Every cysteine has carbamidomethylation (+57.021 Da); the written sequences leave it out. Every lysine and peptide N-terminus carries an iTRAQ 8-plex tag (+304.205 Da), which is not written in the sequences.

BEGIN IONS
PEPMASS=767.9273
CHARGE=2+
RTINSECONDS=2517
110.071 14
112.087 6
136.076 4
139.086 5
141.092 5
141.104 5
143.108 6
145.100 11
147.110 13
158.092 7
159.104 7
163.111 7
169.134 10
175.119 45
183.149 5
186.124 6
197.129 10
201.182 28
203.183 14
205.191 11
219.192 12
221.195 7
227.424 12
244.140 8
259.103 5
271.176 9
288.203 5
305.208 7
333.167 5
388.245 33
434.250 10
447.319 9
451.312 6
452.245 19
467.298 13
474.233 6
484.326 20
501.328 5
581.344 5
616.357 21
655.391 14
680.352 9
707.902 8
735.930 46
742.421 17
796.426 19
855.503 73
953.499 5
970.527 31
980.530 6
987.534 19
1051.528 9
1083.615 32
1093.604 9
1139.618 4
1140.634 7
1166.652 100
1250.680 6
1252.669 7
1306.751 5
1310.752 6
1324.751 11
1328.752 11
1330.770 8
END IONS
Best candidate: M(+15.99)IDLSGNPVLR
Estimated confidence: 0.99
Also possible: -
Modifications: oxidation on M1
Molecular formula: C59[13C]7H115N18[15N]O20S
Calculated mass: 1533.8492 Da
Precursor mass error: -5.9 ppm
Bonds covered: 8 of 10
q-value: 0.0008
Measured neutral mass: 1533.840 Da
Interpreted peaks: y(1) (175.119); y(2) (288.203); y(4) (484.326); y(6) (655.391); y(7) (742.421); y(8) (855.503); y(9) (970.527); y(10) (1083.615); b(1) (452.245); b(3) (680.352); b(7) (1051.528); y(1)-NH3 (158.092); y(2)-NH3 (271.176); y(4)-NH3 (467.298); y(5)-NH3 (581.344); y(9)-NH3 (953.499); b(3)-CH4SO (616.357); b(7)-CH4SO (987.534); prec-CH4SO²⁺ (735.930); internal SGN (259.103); Imm-R-NH3 (112.087)

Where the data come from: Sample origin: Capra hircus. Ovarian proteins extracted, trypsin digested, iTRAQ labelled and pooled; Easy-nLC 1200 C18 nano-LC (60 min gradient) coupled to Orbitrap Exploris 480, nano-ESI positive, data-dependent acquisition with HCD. The sample: strain: Anhui white goat; material: ovary; itraq mix: prepubertal and pubertal ovaries. The digesting enzyme was trypsin.